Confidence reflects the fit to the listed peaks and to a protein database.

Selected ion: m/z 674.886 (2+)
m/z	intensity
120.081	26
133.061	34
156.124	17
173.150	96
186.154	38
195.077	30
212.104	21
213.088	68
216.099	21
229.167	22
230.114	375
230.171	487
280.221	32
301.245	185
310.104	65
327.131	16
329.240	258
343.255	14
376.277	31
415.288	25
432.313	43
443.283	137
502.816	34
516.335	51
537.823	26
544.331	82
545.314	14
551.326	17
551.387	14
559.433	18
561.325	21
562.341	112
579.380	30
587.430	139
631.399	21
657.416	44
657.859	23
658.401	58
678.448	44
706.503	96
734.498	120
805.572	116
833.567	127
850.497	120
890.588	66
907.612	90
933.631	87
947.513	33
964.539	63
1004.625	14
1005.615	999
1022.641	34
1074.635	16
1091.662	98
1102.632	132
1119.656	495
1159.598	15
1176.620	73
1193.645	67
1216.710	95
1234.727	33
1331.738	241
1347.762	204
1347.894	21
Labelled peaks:
133.061	y(1) +N
230.114	y(2) +P
587.430	b(1) +(+229.16)-K(+229.16)
734.498	b(2) +F
833.567	b(3) +V
890.588	b(4) +G
1005.615	b(5) +D
1119.656	b(6) +N
1216.710	b(7) +P
212.104	y(2)-H2O
213.088	y(2)-NH3
327.131	y(3)-NH3
1102.632	b(6)-NH3
551.326	b(6)-H2O^2
559.433	a(1)
706.503	a(2)
805.572	a(3)
1091.662	a(6)
120.081	imm. F
230.171	tag ion
Putative peptide: (+229.16)-K(+229.16)FVGDNPN
Chance of being right: 99%
Modifications: a TMT 6/10/11-plex tag on the N-terminus and a TMT 6/10/11-plex tag on K1; Chemical formula: C55[13C]8H99N13[15N]2O17; Calculated monoisotopic mass: 1347.7552 Da; Backbone bonds with an ion: 7 of 7; Protein match: ABC transporter substrate-binding protein (H16_A1399, Q0KBT6); Protein's organism: Cupriavidus necator; Neutral mass: 1347.757 Da; Cleavage: one end was not made by the enzyme

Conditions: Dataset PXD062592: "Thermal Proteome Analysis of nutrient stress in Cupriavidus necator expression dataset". Source species: Cupriavidus necator H16. Recorded for this sample: strain: H16; material: cells. Protein digestion was performed with trypsin. The measurements were made on Q Exactive. These are deconvoluted peaks, so an ion of higher charge, the precursor included, can appear at its 1+ m/z.